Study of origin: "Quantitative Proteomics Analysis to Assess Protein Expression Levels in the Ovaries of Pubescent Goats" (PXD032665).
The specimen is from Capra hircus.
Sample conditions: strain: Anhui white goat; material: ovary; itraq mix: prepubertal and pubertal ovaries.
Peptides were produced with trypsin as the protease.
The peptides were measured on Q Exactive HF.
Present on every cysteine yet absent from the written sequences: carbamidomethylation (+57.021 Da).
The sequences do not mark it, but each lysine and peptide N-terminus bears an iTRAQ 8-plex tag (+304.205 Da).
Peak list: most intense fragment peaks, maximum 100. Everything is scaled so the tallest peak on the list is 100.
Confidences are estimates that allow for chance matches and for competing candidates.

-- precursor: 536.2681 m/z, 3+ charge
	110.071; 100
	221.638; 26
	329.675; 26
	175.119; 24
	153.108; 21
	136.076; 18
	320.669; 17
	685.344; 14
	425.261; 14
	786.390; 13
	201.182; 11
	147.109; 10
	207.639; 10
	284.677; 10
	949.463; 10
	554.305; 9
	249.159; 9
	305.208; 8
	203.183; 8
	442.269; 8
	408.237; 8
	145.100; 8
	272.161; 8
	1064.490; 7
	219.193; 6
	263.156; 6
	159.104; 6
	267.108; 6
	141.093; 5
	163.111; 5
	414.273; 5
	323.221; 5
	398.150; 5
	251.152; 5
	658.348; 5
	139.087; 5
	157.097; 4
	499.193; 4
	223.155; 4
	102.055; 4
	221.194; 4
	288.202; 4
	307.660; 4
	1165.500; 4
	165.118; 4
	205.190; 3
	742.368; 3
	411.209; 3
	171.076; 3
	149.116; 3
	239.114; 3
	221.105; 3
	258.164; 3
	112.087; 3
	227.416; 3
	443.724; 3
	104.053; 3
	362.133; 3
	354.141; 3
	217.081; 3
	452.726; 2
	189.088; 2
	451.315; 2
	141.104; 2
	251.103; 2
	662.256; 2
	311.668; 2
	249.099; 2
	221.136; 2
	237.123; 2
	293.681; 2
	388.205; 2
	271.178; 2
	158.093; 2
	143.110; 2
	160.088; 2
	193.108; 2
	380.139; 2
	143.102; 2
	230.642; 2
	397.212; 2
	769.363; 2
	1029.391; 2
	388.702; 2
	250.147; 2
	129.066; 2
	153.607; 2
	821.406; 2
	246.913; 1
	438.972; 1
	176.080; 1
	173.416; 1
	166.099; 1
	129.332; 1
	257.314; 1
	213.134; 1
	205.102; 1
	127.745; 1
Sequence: HTN(deam)YTMEHIR, very strong, 99%
Chemical formula: C62[13C]7H107N20[15N]O21S | Bonds covered: 9 of 9 | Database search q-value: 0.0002 | Precursor neutral mass: 1605.782 Da | Stretches of unproven order: none
Peaks accounted for: 102.055 (Imm-E), 104.053 (Imm-M), 110.071 (Imm-H), 112.087 (Imm-R-NH3), 136.076 (Imm-Y), 158.093 (y1-NH3), 175.119 (y1), 189.088 (int. TN(deam)-CO), 213.134 (y3++), 217.081 (int. TN(deam)), 221.638 (b1++), 223.155 (int. HI-CO), 239.114 (int. EH-CO), 249.099 (int. EH-H2O), 251.152 (int. HI), 263.156 (b2-H2O++), 267.108 (int. EH), 271.178 (y2-NH3), 272.161 (b2++), 288.202 (y2), 320.669 (b3-H2O++), 329.675 (b3++), 380.139 (int. MEH-H2O), 398.150 (int. MEH), 408.237 (y3-NH3), 411.209 (b4++), 414.273 (a1), 425.261 (y3), 442.269 (b1), 452.726 (b5-H2O++), 499.193 (int. TMEH), 554.305 (y4), 658.348 (b3), 685.344 (y5), 769.363 (y6-NH3), 786.390 (y6), 821.406 (b4), 949.463 (y7), 1064.490 (y8), 1165.500 (b7-NH3)